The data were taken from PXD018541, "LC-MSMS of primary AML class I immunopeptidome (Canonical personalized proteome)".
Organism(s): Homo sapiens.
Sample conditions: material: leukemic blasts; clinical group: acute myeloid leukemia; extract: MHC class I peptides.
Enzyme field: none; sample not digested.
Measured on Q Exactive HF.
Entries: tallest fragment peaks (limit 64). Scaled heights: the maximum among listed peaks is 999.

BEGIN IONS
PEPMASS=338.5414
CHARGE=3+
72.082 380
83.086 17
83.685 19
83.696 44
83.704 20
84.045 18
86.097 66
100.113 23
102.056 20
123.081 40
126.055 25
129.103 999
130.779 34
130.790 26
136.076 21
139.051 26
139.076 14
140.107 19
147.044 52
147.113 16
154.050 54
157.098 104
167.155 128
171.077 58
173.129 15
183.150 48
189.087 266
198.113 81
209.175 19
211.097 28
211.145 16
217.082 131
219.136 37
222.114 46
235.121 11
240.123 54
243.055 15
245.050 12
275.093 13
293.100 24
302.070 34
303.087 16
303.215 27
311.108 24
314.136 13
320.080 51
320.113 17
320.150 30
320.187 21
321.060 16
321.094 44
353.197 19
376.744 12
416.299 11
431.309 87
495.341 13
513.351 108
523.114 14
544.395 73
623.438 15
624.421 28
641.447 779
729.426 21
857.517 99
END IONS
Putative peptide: GVSEPLKRK
Confidence in the match: near certain, 99%
Other contenders: nothing close
Mods: none
Bond coverage: 6 of 8
Species: Homo sapiens
Neutral mass: 1012.602 Da
Residues whose order the peaks leave open: G1-V2, S3-E4
Peak identities: 147.113 is y1, 303.215 is y2, 431.309 is y3, 544.395 is y4, 641.447 is y5, 857.517 is y7, 157.098 is b2, 624.421 is y5-17, 376.744 is y6-18(2+), 129.103 is a2, 183.150 is internal PL-28, 189.087 is internal SE-28, 211.145 is internal PL, 217.082 is internal SE, 314.136 is internal SEP, 495.341 is internal PLKR, 72.082 is Imm-V, 84.045 is Imm-E-18, 86.097 is Imm-L/I, 102.056 is Imm-E